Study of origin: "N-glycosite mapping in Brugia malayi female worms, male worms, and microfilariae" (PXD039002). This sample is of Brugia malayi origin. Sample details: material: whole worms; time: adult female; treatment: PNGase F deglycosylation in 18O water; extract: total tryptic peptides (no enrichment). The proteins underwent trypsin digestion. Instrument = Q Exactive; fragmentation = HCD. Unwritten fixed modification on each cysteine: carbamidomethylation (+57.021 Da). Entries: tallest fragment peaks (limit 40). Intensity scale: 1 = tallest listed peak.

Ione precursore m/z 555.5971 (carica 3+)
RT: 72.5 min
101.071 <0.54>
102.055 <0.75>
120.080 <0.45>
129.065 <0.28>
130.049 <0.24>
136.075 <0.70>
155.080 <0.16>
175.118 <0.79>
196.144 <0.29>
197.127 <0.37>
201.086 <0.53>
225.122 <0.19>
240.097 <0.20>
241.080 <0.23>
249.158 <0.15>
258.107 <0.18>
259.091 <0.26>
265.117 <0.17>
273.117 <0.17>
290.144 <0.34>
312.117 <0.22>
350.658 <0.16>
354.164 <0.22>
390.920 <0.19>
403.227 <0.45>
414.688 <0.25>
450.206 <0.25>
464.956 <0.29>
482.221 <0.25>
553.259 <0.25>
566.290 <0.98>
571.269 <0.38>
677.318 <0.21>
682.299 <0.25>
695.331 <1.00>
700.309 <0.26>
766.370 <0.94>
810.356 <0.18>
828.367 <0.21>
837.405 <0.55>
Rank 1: QLEEAEQAAEYLDR (95%)
Mods: none; Calculated monoisotopic mass: 1663.7689 Da; Share of listed intensity explained: 76%; Backbone bonds with an ion: 9 of 13; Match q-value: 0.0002; Protein match: Alpha-actinin, sarcomeric (Bma-atn-1, A0A4E9FQY1); Protein positions: 524-537; Species: Brugia malayi; Observed mass: 1663.769 Da; Order not shown by the fragments: Q1-A5
Marked peaks: 101.071 [a1], 102.055 [imm E], 136.075 [imm Y], 175.118 [y1], 201.086 [EA internal], 225.122 [b2-NH3], 240.097 [EQ-H2O internal], 241.080 [EE-H2O internal], 258.107 [EQ internal], 259.091 [EE internal], 273.117 [y2-NH3], 290.144 [y2], 354.164 [b3-NH3], 403.227 [y3], 482.221 [b4-H2O], 553.259 [b5-H2O], 566.290 [y4], 571.269 [b5], 677.318 [y5-H2O], 682.299 [b6-H2O], 695.331 [y5], 700.309 [b6], 766.370 [y6], 810.356 [b7-H2O], 828.367 [b7], 837.405 [y7]